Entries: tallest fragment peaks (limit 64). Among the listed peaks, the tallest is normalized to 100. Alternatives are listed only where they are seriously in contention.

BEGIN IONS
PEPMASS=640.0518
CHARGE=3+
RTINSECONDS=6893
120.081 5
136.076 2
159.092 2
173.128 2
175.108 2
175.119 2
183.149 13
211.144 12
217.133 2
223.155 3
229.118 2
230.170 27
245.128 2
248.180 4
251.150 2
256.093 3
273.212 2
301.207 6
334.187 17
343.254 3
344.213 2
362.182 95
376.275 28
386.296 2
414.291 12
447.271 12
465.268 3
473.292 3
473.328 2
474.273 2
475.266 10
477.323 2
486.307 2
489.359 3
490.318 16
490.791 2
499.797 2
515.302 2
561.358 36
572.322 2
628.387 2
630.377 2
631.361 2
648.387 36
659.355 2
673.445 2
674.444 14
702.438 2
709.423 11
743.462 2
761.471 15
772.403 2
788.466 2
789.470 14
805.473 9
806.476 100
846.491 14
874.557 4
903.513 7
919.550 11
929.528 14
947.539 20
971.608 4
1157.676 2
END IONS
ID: (+229.16)-AIFIDGTPLLSANK(+229.16)
Probability: 99%
Formula: C83[13C]8H150N18[15N]2O24; Explained intensity: 45%; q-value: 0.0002; Precursor neutral mass: 1917.134 Da; Residues the ladder does not order: S11-A12
Assigned peaks: 120.081 imm(F), 230.170 intact tag, 273.212 a1+, 301.207 b1+, 376.275 y1+, 386.296 a2+, 414.291 b2+, 473.292 y2-NH3+, 486.307 y7++, 490.318 y2+, 561.358 b3+, 630.377 y4-H2O+, 631.361 y4-NH3+, 648.387 y4+, 674.444 b4+, 743.462 y5-H2O+, 761.471 y5+, 789.470 b5+, 846.491 b6+, 874.557 y6+, 919.550 a7+, 929.528 b7-H2O+, 947.539 b7+, 971.608 y7+, 1157.676 b9+

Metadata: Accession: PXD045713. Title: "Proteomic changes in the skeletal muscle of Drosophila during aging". The sample was sourced from Drosophila melanogaster. Sample conditions: run type: fraction series; strain: w1118; material: thorax (skeletal muscle), male; mixed conditions: age 1 week and 8 weeks; fraction: 12. Proteins were subjected to digestion with trypsin. Tandem mass spectra were obtained on Orbitrap Fusion by means of HCD fragmentation.